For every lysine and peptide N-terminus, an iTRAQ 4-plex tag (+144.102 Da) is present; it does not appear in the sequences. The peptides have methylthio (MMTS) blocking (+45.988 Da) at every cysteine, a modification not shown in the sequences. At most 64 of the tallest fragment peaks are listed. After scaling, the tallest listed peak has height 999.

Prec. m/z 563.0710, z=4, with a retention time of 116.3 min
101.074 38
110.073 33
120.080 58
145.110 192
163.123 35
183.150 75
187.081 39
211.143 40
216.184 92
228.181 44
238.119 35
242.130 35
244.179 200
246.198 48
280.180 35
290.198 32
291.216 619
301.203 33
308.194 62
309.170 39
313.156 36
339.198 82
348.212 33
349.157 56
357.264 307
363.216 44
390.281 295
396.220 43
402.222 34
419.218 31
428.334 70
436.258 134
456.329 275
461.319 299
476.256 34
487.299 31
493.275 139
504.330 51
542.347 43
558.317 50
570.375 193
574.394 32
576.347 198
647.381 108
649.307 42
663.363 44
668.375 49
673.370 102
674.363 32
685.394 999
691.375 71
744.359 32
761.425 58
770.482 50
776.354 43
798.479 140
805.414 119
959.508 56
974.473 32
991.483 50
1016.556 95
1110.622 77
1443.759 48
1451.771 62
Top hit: VLVNDLPPLQGPTNADAVK, 0.99
Mods: only the fixed ones
Chemical formula: C95[13C]6H169N25[15N]2O30
Precursor error: -5.4 ppm
Explained intensity: 73%
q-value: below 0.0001
Protein: phospholipase C (DN052_14520, A0A2W1KLD3)
Protein positions: 271-289
Organism: Acidithiobacillus ferrooxidans
Neutral mass: 2248.255 Da
Residues the ladder does not order: P7-Q10, G11-T13
Peaks accounted for:
| m/z | ion |
|---|---|
| 291.216 | y1 |
| 390.281 | y2 |
| 461.319 | y3 |
| 576.347 | y4 |
| 647.381 | y5 |
| 761.425 | y6 |
| 1016.556 | y9 |
| 1451.771 | y13 |
| 244.179 | b1 |
| 357.264 | b2 |
| 456.329 | b3 |
| 570.375 | b4 |
| 685.394 | b5 |
| 798.479 | b6 |
| 668.375 | b5-NH3 |
| 216.184 | a1 |
| 428.334 | a3 |
| 770.482 | a6 |
| 183.150 | internal LP-CO |
| 211.143 | internal LP |
| 308.194 | internal LPP |
| 396.220 | internal PLQG |
| 436.258 | internal PPLQ |
| 493.275 | internal PPLQG |
| 145.110 | cleaved tag |

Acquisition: The material is from Acidithiobacillus ferrooxidans ATCC 53993. Protein cleavage by trypsin. Acquisition instrument: TripleTOF 5600.